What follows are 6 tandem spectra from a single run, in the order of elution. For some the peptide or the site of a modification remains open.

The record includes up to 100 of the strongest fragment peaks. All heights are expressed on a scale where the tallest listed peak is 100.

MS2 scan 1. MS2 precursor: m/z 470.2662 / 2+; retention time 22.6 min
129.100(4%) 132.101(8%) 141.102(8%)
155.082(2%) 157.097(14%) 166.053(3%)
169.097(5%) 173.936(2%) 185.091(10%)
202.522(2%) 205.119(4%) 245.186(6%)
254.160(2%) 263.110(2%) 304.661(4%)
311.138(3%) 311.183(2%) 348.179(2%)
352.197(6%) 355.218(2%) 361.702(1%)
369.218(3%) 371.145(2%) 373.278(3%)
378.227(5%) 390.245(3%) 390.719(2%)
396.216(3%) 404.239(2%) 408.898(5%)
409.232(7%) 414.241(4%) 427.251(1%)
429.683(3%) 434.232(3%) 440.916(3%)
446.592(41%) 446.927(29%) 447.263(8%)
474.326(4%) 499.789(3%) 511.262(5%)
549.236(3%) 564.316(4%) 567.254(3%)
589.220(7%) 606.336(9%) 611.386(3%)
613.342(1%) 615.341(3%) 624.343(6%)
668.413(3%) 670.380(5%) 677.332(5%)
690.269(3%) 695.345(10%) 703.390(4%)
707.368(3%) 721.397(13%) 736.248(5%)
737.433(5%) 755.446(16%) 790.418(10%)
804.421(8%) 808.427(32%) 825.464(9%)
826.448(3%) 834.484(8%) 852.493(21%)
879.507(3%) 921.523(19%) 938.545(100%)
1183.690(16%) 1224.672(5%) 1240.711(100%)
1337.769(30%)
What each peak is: 132.101 (y1 +L) | 245.186 (y2 +L) | 373.278 (y3 +K) | 474.326 (y4 +T) | 611.386 (y5 +H) | 668.413 (y6 +G) | 755.446 (y7 +S) | 378.227 (y7++) | 852.493 (y8 +P) | 185.091 (b2 +SP) | 567.254 (b6) | 695.345 (b7 +K) | 348.179 (b7++) | 808.427 (b8 +L) | 737.433 (y7-H2O) | 369.218 (y7-H2O++) | 834.484 (y8-H2O) | 311.138 (b4-H2O) | 549.236 (b6-H2O) | 677.332 (b7-H2O) | 790.418 (b8-H2O) | 157.097 (a2)
Candidate: SPSGHTKLL (prob. 99%)
Precursor mass error: -0.7 ppm
Observed mass: 938.518 Da

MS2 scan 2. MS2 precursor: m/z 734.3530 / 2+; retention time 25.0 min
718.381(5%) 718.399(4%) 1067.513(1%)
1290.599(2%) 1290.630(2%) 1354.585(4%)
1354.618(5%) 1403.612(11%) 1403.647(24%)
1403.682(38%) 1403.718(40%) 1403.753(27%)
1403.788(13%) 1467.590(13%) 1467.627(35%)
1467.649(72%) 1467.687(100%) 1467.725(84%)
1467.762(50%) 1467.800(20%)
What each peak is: 718.381 (y7) | 1067.513 (y10 +YAD)
Candidate: M[Oxidation]PRYADASGRNTL (prob. 60%); alternatively something else (prob. 40%)
Observed mass: 1466.691 Da

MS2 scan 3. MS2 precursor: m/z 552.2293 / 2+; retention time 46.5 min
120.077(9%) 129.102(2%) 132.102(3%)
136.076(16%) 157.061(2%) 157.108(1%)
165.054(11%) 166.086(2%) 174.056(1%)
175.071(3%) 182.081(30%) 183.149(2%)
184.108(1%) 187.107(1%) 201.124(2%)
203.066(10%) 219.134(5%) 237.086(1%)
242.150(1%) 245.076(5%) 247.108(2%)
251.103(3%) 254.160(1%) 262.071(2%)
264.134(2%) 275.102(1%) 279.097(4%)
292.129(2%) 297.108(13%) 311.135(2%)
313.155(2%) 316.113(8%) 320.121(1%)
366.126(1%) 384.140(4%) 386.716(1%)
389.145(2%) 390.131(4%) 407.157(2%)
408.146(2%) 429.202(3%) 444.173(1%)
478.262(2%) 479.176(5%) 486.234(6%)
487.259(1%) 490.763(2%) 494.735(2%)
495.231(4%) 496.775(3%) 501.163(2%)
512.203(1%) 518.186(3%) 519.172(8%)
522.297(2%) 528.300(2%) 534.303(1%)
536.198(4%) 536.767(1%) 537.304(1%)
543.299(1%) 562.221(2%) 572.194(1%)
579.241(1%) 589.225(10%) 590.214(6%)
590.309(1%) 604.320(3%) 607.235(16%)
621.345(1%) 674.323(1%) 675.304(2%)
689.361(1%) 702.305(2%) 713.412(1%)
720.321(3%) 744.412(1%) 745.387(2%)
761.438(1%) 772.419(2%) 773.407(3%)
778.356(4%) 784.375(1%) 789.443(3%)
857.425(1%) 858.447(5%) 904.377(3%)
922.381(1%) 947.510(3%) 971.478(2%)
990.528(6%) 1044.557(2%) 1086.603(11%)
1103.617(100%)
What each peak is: 182.081 (y1 +Y) | 297.108 (y2 +D) | 384.140 (y3 +S) | 292.129 (b2 +QY) | 407.157 (b3 +D) | 536.198 (b4 +E) | 607.235 (b5 +A) | 720.321 (b6 +I) | 922.381 (b8 +SD) | 279.097 (y2-H2O) | 366.126 (y3-H2O) | 275.102 (b2-NH3) | 389.145 (b3-H2O) | 390.131 (b3-NH3) | 518.186 (b4-H2O) | 519.172 (b4-NH3) | 589.225 (b5-H2O) | 590.214 (b5-NH3) | 702.305 (b6-H2O) | 904.377 (b8-H2O) | 264.134 (a2) | 579.241 (a5) | 316.113 (DEA internal) | 479.176 (YDEA internal) | 136.076 (immonium Y)
Candidate: QYDEAISDY (prob. 99%)
Precursor mass error: -1.3 ppm
Observed mass: 1102.444 Da

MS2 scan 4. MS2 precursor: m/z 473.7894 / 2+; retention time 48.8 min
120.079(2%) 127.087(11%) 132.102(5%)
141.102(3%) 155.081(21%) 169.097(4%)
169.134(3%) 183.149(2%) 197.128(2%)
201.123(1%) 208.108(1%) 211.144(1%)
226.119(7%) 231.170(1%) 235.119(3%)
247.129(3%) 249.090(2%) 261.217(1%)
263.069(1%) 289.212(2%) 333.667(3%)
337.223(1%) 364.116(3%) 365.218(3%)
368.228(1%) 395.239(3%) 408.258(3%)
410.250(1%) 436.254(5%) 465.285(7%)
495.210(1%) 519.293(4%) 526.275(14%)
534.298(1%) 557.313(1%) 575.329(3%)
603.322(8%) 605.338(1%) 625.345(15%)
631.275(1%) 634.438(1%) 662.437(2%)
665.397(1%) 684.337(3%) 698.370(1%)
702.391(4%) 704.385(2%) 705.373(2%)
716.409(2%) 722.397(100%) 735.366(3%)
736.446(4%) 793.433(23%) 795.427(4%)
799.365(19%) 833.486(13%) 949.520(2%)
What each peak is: 132.102 (y1 +I) | 231.170 (y2 +V) | 368.228 (y3 +H) | 465.285 (y4 +P) | 665.397 (y6 +SI) | 833.486 (y8 +PA) | 211.144 (b2 +LP) | 716.409 (b7) | 183.149 (a2)
Candidate: LPASIPHVI (prob. 85%); alternatively something else (prob. 15%)
Precursor mass error: -0.5 ppm
Observed mass: 945.564 Da
Another precursor seems to contribute: GPAPVGRFF, charge 2, m/z 474.26; its peaks: 155.081 (b2) | 226.119 (b3) | 526.275 (y4) | 625.345 (y5) | 722.397 (y6) | 793.433 (y7)

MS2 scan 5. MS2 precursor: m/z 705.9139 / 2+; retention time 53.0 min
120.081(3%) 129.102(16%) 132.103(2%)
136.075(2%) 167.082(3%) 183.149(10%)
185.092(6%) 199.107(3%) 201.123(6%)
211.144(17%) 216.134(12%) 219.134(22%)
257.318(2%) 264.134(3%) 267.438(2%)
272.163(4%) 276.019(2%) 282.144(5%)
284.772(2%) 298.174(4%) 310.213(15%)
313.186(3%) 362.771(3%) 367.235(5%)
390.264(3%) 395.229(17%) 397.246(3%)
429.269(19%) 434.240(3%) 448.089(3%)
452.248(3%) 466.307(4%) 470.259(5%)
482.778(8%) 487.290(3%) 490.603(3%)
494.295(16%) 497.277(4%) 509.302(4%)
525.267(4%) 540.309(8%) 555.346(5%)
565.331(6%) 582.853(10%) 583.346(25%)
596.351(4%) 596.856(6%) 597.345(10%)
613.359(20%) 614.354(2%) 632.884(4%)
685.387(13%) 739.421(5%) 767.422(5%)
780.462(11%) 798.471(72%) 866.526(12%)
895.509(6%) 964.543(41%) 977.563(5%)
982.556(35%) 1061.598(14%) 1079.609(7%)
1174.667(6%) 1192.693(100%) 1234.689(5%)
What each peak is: 219.134 (y2 +VT) | 429.269 (y4 +PL) | 613.359 (y6 +PS) | 216.134 (b2 +SK) | 313.186 (b3 +P) | 614.354 (b6 +TLS) | 685.387 (b7 +A) | 798.471 (b8 +L) | 982.556 (b10 +PS) | 1079.609 (b11 +P) | 540.309 (b11++) | 1192.693 (b12 +L) | 596.856 (b12++) | 201.123 (y2-H2O) | 199.107 (b2-NH3) | 509.302 (b5-H2O) | 780.462 (b8-H2O) | 964.543 (b10-H2O) | 482.778 (b10-H2O++) | 1061.598 (b11-H2O) | 167.082 (PS-H2O internal) | 183.149 (LP-CO internal) | 185.092 (PS internal) | 211.144 (LP internal) | 264.134 (PSP-H2O internal) | 282.144 (PSP internal) | 298.174 (LPS internal) | 310.213 (PLV internal) | 395.229 (LPSP internal) | 397.246 (SPLV internal) | 470.259 (PTLSA internal) | 494.295 (PSPLV internal) | 583.346 (PTLSAL internal)
Candidate: SKPTLSALPSPLVT (prob. 99%)
Precursor mass error: +0.2 ppm
Observed mass: 1409.813 Da

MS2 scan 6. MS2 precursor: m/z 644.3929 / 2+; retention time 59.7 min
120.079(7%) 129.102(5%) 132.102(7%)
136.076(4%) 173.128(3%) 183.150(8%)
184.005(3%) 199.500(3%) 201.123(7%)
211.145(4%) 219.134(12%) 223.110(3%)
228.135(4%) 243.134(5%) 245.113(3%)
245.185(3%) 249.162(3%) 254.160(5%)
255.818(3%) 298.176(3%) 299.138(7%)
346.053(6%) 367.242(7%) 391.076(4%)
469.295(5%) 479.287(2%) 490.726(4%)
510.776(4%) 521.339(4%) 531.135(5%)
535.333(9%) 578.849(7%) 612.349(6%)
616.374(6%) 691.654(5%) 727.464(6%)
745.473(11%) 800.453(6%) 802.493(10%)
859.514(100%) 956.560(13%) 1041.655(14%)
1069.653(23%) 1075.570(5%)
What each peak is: 132.102 (y1 +L) | 219.134 (y2 +S) | 254.160 (b2 +RP) | 367.242 (b3 +L) | 535.333 (b5 +PA) | 745.473 (b7 +PL) | 802.493 (b8 +G) | 859.514 (b9 +G) | 956.560 (b10 +P) | 1069.653 (b11 +L) | 578.849 (b12++ +S) | 201.123 (y2-H2O) | 727.464 (b7-H2O) | 1041.655 (a11) | 183.150 (PL-CO internal) | 211.145 (PL internal) | 228.135 (LGG internal) | 298.176 (PLS internal)
Candidate: RPLPAPLGGPLSL (prob. 99%)
Precursor mass error: +0.1 ppm
Observed mass: 1286.771 Da

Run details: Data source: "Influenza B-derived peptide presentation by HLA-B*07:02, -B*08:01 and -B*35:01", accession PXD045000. The sample originates from Homo sapiens. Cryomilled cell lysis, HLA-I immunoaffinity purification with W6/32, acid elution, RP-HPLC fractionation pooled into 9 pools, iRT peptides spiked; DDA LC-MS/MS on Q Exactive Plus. Conditions of this sample: strain: C1R.B*07:02; material: B-lymphoblastoid cells; genotype: transfected with HLA-B*07:02; treatment: uninfected; extract: HLA class I peptides immunopurified with W6/32 antibody; fraction: pool 2. Digestion protocol: none (no protease).